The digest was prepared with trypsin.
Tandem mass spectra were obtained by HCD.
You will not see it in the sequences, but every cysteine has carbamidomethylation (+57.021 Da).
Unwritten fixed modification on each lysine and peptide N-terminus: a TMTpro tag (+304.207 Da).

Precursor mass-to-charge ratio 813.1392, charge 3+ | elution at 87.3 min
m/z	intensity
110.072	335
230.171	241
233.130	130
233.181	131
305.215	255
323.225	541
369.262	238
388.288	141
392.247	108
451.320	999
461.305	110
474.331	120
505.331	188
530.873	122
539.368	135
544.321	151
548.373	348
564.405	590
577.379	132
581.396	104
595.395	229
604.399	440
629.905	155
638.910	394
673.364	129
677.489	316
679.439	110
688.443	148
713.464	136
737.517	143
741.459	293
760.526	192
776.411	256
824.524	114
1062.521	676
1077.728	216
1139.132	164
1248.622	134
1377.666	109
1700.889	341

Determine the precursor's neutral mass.
That works out to 2436.396 Da: (m/z − 1.00728) × 3.

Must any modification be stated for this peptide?
No.

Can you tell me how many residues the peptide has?
16 residues.

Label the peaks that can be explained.
544.321 [y5+], 673.364 [y6+], 1062.521 [y9+], 1248.622 [y11+], 1377.666 [y12+], 1700.889 [y15+], 737.517 [b1+], 369.262 [b1++], 474.331 [b3++], 530.873 [b4++], 595.395 [b5++], 638.910 [b6++], 688.443 [b7++], 629.905 [b6-H2O++], 679.439 [b7-H2O++], 305.215 [whole tag]

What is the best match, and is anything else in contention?
KPLLESVPYEEALANR 0.99

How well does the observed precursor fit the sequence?
Error +3.4 ppm vs. calculated m/z 813.1364.